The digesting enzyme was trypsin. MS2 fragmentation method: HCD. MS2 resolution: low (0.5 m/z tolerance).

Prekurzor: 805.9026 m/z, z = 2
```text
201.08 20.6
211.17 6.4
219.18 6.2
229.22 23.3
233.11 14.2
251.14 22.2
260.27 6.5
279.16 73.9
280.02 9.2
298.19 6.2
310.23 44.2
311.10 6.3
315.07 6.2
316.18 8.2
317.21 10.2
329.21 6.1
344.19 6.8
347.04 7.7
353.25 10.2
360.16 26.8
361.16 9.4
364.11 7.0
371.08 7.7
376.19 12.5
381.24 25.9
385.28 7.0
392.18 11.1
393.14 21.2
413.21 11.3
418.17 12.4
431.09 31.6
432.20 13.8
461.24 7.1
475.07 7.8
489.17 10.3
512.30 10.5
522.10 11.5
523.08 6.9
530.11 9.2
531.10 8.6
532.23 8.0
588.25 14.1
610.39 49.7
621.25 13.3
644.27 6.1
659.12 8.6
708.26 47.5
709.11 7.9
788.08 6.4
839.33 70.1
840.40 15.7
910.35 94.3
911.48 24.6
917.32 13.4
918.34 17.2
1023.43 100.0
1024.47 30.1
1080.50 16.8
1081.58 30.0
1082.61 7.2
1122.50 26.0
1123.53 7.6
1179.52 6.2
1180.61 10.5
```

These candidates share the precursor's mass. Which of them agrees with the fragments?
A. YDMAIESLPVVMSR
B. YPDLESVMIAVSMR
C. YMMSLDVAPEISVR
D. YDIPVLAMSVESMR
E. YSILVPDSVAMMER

Which one? D, YDIPVLAMSVESMR. Series b and y, matched ions: 2 for A, 4 for B, 4 for C, 14 for D and 3 for E.

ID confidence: very strong
Ions assigned: {"251.14": "a2", "279.16": "b2", "364.11": "a3", "376.19": "y3-NH3", "392.18": "b3", "393.14": "y3", "461.24": "a4", "489.17": "b4", "512.30": "y9++", "522.10": "y4", "588.25": "b5", "610.39": "y11++", "621.25": "y5", "708.26": "y6", "709.11": "y6 iso1", "839.33": "y7", "840.40": "y7 iso1", "910.35": "y8", "911.48": "y8 iso1", "1023.43": "y9", "1024.47": "y9 iso1", "1122.50": "y10", "1123.53": "y10 iso1"}